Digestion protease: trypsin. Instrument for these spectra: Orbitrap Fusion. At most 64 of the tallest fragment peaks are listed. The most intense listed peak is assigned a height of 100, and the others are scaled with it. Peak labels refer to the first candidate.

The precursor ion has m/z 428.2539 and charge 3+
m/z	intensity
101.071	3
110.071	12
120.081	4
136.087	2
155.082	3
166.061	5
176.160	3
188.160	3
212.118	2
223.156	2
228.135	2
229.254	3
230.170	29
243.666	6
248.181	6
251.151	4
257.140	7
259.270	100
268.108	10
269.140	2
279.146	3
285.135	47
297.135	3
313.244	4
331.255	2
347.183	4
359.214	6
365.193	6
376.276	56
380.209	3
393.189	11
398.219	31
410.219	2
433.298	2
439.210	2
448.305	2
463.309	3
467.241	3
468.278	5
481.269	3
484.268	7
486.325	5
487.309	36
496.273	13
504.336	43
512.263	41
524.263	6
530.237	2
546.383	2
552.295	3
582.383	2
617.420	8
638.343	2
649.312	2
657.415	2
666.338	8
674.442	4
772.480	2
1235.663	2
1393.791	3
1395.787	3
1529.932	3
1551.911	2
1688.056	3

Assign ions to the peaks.
101.071 → immonium Q
110.071 → immonium H
120.081 → immonium F
155.082 → PG internal
223.156 → HL-CO internal
228.135 → LN internal
230.170 → whole tag
251.151 → HL internal
257.140 → a2
285.135 → b2
365.193 → HLN internal
376.276 → y1
380.209 → b3-H2O
398.219 → b3
484.268 → a4
486.325 → y2-H2O
487.309 → y2-NH3
504.336 → y2
512.263 → b4
617.420 → y3
638.343 → a6
649.312 → b6-NH3
657.415 → y4-NH3
666.338 → b6
674.442 → y4

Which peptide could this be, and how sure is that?
FHLNPGLQK[TMT6plex]
Match probability: 0.99
Close rivals: n/a